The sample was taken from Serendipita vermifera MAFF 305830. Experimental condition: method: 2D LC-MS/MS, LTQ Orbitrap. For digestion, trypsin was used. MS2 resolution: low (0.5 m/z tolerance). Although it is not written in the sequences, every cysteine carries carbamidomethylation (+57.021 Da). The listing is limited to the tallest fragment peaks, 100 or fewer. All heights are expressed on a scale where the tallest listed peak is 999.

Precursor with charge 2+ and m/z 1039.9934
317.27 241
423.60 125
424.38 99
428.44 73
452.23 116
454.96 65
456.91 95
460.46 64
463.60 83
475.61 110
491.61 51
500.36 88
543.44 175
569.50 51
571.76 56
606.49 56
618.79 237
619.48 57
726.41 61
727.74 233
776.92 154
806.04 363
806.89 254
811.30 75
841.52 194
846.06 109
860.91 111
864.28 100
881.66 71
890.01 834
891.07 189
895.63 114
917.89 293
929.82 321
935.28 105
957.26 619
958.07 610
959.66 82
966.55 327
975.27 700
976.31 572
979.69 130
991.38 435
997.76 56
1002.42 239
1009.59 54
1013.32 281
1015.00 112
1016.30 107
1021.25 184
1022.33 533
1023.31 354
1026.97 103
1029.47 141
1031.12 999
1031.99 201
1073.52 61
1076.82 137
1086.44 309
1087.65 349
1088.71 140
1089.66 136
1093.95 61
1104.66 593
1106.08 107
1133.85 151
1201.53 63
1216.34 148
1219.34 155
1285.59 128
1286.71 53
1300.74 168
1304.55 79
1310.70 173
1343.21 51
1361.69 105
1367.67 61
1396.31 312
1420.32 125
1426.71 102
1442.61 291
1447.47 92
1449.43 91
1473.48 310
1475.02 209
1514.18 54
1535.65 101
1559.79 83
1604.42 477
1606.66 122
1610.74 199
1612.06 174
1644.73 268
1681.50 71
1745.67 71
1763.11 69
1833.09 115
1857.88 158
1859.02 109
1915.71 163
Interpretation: EGNPAPASNDQISGLMGTLGK with a sodium ion in place of a proton (+21.982 Da) (unlocalised), probability 0.90
From protein: Uncharacterized protein (M408DRAFT_326722, A0A0C3BNN5); Organism: Serendipita vermifera; Observed mass: 2077.972 Da
What each peak is: 317.27 (y3) | 1104.66 (y11) | 1442.61 (y14) | 1610.74 (y16) | 806.04 (y16(2+)) | 841.52 (y17(2+)) | 890.01 (y18(2+)) | 975.27 (b10) | 1216.34 (b12) | 1473.48 (b15) | 1604.42 (b16) | 966.55 (y20-H2O(2+)) | 452.23 (b5-NH3) | 957.26 (b10-H2O) | 1285.59 (b13-H2O) | 1644.73 (b17-NH3) | 1745.67 (b18-NH3) | 1857.88 (b19-H2O) | 1915.71 (b20-NH3) | 1031.12 (precursor-H2O(2+)) | 1286.71 (b13-H2O M+1) | 1859.02 (b19-H2O M+1)